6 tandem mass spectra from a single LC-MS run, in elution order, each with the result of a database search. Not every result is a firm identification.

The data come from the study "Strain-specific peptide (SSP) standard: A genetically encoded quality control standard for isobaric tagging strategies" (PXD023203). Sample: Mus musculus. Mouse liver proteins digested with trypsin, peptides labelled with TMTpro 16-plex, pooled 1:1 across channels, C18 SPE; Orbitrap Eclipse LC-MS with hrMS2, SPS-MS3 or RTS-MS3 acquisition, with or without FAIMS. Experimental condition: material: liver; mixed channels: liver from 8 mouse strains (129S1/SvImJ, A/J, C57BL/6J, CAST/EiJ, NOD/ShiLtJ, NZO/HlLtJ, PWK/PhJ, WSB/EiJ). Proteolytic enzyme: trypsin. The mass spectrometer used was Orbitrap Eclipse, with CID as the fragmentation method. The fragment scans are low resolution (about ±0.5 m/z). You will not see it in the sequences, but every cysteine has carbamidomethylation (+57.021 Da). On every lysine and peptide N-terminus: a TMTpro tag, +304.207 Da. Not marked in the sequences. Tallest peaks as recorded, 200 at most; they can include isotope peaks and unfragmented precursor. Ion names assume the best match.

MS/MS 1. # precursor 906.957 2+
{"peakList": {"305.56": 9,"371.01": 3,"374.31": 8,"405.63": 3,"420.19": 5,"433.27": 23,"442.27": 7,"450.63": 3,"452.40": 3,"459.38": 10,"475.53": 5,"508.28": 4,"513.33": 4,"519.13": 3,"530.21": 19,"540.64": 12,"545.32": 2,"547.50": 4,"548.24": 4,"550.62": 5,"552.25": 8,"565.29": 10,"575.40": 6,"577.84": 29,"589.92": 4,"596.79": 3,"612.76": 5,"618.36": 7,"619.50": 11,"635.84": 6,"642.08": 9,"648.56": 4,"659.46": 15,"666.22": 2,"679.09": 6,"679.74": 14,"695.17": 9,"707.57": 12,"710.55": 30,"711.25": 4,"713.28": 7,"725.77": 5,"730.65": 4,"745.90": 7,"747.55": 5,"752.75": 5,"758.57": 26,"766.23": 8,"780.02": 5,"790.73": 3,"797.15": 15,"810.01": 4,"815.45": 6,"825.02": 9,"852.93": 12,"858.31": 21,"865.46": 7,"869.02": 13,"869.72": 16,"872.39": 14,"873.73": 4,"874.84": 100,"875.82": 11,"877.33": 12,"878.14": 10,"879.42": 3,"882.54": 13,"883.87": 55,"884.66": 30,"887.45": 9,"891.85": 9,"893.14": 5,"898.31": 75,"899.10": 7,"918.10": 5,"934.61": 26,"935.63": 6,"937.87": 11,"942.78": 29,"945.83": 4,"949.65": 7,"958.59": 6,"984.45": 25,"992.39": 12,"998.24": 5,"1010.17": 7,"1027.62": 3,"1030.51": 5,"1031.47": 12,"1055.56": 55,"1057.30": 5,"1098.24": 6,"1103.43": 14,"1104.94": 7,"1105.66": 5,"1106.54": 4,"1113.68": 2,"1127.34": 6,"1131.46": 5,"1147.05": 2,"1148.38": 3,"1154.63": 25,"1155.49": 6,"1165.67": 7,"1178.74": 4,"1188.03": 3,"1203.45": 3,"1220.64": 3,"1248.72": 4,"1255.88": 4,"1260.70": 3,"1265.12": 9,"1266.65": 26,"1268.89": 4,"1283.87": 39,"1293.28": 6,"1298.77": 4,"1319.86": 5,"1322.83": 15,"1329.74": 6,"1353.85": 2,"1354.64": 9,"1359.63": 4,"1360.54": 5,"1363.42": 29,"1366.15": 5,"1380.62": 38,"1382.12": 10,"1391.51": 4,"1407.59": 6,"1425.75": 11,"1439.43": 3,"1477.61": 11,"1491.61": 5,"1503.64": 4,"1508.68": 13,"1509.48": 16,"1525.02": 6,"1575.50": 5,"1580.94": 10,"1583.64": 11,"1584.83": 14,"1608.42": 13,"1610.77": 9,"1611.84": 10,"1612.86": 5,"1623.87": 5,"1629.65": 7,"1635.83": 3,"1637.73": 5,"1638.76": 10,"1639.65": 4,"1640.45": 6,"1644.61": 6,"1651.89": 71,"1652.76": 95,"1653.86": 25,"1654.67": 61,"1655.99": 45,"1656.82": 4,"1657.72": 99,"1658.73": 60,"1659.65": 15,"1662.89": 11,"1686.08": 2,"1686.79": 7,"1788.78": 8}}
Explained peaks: 433.27 (b1); 442.27 (y4-NH3); 459.38 (y4); 513.33 (y5-NH3); 530.21 (y5 or b2-NH3); 547.50 (b2); 552.25 (y10++); 659.46 (y6); 710.55 (b3); 758.57 (y7); 887.45 (y8); 898.31 (precursor-H2O++); 1055.56 (b6); 1103.43 (y10); 1154.63 (b7); 1155.49 (b7 M+1); 1248.72 (y11-H2O); 1266.65 (y11); 1283.87 (b8); 1354.64 (b9); 1380.62 (y12); 1425.75 (b10); 1638.76 (b12); 1639.65 (b12 M+1)
Likeliest peptide: QNYST[Formyl]EVEAAVNR
Estimated probability: 60%
Alternative assignments: QNYS[Formyl]TEVEAAVNR [30%]

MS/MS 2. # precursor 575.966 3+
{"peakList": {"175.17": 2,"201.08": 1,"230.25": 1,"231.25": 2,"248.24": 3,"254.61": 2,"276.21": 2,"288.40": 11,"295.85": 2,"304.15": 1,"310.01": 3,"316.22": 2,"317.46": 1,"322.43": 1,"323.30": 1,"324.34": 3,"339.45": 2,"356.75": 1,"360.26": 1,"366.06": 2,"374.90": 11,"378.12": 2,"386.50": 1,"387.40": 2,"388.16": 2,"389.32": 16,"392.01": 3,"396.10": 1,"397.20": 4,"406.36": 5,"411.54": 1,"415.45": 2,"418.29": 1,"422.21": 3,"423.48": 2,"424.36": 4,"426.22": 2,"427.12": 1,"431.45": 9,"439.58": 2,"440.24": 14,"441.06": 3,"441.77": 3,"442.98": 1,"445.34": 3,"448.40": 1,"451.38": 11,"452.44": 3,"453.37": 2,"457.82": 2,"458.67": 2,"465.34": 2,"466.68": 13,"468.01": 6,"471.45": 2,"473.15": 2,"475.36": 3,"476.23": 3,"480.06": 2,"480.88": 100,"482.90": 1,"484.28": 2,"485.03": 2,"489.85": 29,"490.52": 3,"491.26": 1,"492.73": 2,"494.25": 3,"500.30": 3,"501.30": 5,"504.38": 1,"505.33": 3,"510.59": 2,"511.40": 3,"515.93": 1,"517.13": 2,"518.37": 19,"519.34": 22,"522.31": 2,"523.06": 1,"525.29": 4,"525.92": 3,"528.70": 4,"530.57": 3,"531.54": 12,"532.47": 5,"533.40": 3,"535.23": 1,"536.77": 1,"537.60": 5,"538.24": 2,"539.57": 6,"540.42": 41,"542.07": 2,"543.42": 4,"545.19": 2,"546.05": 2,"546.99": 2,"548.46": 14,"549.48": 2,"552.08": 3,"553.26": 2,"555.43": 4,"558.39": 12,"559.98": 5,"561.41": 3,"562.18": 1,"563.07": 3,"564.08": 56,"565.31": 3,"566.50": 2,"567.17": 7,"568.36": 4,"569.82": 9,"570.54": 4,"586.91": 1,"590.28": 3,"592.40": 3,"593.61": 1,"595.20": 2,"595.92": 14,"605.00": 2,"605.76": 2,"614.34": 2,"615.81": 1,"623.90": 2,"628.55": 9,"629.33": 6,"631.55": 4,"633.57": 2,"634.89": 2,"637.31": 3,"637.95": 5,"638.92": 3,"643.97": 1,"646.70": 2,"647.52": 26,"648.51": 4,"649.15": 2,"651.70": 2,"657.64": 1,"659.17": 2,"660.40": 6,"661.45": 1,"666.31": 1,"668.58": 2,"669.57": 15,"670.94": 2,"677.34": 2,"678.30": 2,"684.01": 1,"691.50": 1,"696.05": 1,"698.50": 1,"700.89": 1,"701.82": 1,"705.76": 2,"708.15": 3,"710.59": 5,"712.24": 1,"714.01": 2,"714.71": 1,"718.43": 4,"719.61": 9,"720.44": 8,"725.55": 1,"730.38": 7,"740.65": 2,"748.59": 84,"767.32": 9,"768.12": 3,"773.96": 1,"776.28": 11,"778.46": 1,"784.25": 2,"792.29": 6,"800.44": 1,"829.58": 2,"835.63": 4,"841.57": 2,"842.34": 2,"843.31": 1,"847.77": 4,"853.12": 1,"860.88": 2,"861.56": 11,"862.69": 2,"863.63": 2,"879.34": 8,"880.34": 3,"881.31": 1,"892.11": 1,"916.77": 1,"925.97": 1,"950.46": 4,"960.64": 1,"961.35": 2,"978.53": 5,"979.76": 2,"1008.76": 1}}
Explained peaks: 175.17 (y1); 288.40 (y2); 374.90 (y6++); 389.32 (y3); 431.45 (b6-H2O++); 440.24 (b6++); 480.88 (b7-H2O++); 489.85 (b7++); 518.37 (y4); 531.54 (b8-H2O++); 540.42 (b8++); 595.92 (b9-H2O++); 647.52 (y5); 648.51 (y5 M+1); 669.57 (b10++); 748.59 (y6); 861.56 (b6-H2O); 862.69 (b6-H2O M+1); 879.34 (b6); 880.34 (b6 M+1)
Likeliest peptide: GLN[Deamidated]SDSVTEETLR
Estimated probability: 95%
Alternative assignments: none close
Explained intensity: 42%
Order not fixed by the main ion series: G1-S6

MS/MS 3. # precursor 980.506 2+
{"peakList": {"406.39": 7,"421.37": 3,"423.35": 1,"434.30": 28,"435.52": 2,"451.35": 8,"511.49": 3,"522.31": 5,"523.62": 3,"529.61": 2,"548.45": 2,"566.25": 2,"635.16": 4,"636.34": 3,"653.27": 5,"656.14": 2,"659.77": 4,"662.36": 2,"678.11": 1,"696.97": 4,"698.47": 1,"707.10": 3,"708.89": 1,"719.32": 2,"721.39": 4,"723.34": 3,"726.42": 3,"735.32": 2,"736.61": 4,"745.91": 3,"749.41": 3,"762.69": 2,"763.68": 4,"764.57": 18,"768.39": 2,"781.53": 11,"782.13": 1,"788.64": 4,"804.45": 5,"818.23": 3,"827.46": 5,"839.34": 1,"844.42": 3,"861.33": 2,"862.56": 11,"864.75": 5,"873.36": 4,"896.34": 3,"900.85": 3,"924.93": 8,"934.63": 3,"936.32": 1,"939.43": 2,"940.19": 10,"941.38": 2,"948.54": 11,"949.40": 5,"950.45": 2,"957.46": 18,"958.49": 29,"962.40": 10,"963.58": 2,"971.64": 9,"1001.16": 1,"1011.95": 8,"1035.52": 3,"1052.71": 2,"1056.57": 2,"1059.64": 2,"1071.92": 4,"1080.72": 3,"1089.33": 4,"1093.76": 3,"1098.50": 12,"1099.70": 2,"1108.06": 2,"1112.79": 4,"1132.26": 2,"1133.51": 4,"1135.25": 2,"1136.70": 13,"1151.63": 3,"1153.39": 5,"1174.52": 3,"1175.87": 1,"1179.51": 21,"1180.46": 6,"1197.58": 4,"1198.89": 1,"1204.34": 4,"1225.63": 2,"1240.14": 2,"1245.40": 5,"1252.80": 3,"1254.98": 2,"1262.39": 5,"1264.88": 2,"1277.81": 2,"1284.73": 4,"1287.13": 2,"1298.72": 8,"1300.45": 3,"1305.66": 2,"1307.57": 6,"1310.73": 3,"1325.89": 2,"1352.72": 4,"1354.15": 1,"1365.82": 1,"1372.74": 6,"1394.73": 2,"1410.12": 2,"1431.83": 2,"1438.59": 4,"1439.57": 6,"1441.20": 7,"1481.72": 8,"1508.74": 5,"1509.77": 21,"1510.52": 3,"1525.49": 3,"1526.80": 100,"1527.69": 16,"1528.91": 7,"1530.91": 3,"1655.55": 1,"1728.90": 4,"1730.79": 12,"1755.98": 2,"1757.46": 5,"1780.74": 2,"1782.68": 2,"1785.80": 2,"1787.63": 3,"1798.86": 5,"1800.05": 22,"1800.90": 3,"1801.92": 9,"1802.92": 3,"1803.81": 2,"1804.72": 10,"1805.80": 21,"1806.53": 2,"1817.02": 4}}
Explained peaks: 406.39 (a1); 434.30 (b1); 451.35 (y1); 522.31 (y2); 662.36 (b3); 781.53 (y4); 844.42 (b5-H2O); 862.56 (b5); 971.64 (precursor-H2O++); 1098.50 (y7); 1099.70 (y7 M+1); 1151.63 (a8); 1179.51 (b8); 1180.46 (b8 M+1); 1197.58 (y8); 1298.72 (y9); 1307.57 (b9); 1481.72 (a11); 1508.74 (y11-H2O); 1509.77 (b11); 1526.80 (y11); 1527.69 (y11 M+1)
Likeliest peptide: EPMTVSS[Formyl]DQMAK
Estimated probability: 85%
Alternative assignments: anything else [15%]
Explained intensity: 37%
Order not fixed by the main ion series: P2-M3, S6-D8

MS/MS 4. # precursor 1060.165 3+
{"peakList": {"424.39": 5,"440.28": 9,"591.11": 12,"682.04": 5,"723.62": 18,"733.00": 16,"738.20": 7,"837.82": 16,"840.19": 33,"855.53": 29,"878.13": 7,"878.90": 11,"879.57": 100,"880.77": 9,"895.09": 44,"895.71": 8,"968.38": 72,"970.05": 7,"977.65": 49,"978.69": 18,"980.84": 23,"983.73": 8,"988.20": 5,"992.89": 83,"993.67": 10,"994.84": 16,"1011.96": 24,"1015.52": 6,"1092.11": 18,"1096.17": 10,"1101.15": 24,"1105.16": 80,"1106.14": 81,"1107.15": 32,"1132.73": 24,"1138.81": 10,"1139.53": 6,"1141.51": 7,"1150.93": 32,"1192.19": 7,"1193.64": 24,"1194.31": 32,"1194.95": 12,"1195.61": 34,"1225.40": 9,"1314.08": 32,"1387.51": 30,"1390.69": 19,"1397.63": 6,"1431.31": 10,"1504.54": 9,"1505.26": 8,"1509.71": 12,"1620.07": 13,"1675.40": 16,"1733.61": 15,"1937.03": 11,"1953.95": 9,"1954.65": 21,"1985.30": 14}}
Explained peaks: 424.39 (a1); 440.28 (y5++); 723.62 (y10++); 837.82 (y12++); 879.57 (y5); 895.09 (y13++); 968.38 (b6); 977.65 (b15++); 992.89 (y15++); 1011.96 (b16-H2O++); 1092.11 (b17-H2O++); 1101.15 (b17++); 1106.14 (y17++); 1138.81 (y7); 1141.51 (b18-H2O++); 1150.93 (b18++); 1194.31 (b8); 1225.40 (y8); 1390.69 (b10); 1504.54 (b11); 1733.61 (b13); 1953.95 (b15)
Likeliest peptide: FTDEGNPEPVNNN[Deamidated]GYSCVPSDEK
Estimated probability: 70%
Alternative assignments: FTDEGNPEPVNN[Deamidated]NGYSCVPSDEK [15%]; FTDEGNPEPVN[Deamidated]NNGYSCVPSDEK [5%]

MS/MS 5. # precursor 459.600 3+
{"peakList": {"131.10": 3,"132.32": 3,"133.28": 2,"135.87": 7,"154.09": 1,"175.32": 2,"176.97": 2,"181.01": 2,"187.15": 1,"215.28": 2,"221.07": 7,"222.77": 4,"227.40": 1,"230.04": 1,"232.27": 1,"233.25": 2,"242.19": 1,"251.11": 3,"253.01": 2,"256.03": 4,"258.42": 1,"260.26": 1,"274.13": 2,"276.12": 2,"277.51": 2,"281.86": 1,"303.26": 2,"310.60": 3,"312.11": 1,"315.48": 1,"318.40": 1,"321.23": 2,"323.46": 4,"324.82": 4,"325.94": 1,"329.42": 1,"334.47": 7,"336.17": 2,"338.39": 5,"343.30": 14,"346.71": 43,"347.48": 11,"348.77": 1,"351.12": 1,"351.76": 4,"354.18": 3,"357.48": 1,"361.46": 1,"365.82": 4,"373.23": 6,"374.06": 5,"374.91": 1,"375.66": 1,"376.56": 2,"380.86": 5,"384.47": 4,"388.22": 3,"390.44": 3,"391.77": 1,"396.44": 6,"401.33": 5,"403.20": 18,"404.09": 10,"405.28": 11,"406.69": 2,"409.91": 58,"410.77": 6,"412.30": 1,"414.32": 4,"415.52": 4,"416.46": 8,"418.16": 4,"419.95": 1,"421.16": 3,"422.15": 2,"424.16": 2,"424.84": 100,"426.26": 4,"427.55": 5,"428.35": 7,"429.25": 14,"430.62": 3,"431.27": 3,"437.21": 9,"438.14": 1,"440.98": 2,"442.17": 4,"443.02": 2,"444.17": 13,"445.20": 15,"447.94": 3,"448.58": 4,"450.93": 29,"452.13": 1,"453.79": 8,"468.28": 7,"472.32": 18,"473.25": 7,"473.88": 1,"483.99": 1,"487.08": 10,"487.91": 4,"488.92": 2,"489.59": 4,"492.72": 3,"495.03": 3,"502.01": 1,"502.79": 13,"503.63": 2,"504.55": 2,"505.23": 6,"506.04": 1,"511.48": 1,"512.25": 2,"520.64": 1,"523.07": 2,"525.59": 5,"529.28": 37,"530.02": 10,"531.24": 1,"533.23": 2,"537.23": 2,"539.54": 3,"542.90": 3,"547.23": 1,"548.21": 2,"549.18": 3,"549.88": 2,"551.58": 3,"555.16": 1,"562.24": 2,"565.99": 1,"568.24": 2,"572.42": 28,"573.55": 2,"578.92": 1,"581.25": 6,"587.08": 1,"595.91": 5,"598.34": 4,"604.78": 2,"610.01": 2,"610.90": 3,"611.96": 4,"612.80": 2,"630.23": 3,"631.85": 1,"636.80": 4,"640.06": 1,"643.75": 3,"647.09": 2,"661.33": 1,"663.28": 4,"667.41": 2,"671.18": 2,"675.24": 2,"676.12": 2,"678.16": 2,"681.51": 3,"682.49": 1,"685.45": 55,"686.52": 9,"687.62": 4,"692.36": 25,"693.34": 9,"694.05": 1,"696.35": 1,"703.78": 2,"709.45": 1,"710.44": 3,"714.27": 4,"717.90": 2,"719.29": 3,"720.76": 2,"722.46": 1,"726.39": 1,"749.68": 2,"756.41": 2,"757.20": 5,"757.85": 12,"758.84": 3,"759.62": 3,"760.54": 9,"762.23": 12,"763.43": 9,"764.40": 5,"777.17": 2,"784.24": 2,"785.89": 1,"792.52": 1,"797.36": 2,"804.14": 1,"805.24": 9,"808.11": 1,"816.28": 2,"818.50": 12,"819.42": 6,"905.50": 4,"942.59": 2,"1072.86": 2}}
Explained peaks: 276.12 (y2); 343.30 (b4++); 346.71 (y6++); 373.23 (y3); 403.20 (y7++); 424.84 (b5++); 472.32 (y4); 487.08 (y9++); 502.79 (b7++); 529.28 (y5); 572.42 (b3); 573.55 (b3 M+1); 685.45 (b4); 686.52 (b4 M+1); 692.36 (y6); 693.34 (y6 M+1); 905.50 (b6)
Likeliest peptide: VPAIYGVD[Dehydrated]TR
Estimated probability: 75%
Alternative assignments: VPAIYGVDT[Dehydrated]R [10%]

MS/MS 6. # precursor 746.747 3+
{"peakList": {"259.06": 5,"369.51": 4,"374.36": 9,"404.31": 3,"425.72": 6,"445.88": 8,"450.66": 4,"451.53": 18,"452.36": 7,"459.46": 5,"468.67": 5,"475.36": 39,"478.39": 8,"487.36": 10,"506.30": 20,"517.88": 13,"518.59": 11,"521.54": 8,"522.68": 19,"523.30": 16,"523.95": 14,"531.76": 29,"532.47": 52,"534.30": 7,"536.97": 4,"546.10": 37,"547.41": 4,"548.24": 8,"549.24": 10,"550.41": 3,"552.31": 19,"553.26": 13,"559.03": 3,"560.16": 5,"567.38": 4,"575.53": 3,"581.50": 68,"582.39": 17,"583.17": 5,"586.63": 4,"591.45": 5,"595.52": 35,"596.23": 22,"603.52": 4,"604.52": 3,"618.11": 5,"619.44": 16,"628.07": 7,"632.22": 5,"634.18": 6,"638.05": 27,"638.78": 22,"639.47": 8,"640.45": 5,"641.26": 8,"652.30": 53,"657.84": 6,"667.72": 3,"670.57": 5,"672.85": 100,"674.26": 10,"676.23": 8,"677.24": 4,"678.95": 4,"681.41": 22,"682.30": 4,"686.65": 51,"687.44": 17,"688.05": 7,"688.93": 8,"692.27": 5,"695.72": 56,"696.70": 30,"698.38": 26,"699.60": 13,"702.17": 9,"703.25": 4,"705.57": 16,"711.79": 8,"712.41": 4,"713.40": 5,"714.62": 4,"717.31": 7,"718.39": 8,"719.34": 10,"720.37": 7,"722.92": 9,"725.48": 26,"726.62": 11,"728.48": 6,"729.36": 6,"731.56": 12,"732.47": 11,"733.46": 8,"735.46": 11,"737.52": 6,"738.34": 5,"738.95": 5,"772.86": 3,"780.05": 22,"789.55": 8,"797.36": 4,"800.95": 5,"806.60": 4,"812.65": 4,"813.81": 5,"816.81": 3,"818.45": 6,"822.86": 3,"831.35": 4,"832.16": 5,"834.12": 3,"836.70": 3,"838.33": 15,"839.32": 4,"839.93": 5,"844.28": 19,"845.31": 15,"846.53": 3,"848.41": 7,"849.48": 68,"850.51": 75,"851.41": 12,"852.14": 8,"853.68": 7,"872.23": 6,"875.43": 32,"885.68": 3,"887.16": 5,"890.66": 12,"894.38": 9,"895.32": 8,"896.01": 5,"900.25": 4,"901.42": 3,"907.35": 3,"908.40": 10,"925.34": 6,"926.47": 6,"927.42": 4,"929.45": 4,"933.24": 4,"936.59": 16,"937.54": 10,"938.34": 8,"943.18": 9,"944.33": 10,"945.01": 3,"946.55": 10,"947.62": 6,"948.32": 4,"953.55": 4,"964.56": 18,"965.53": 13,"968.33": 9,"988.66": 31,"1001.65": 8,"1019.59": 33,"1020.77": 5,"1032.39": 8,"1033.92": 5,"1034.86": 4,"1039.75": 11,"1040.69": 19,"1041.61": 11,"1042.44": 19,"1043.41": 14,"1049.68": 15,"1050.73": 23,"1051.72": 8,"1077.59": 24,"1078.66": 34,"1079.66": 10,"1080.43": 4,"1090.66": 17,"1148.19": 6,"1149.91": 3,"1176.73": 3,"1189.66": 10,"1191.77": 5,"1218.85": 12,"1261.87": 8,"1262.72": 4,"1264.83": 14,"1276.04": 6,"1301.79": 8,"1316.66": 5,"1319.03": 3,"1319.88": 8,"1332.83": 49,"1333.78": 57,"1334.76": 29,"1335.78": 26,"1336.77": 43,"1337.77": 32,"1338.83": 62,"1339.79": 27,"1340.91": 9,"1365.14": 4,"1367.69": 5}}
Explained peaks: 531.76 (b7++); 552.31 (y2); 581.50 (b8++); 596.23 (b3); 638.05 (b9++); 681.41 (y3); 682.30 (y3 M+1); 686.65 (b10-H2O++); 695.72 (b10++); 838.33 (b5); 839.32 (b5 M+1); 844.28 (b13++); 849.48 (y5); 850.51 (y13++); 894.38 (b14++); 946.55 (y6-H2O); 947.62 (y6-H2O M+1); 964.56 (y6); 965.53 (y6 M+1); 1077.59 (y7); 1176.73 (y8)
Likeliest peptide: AYGIESHVLS[Formyl]PAETK
Estimated probability: 65%
Alternative assignments: AYGIES[Formyl]HVLSPAETK [20%]; anything else [15%]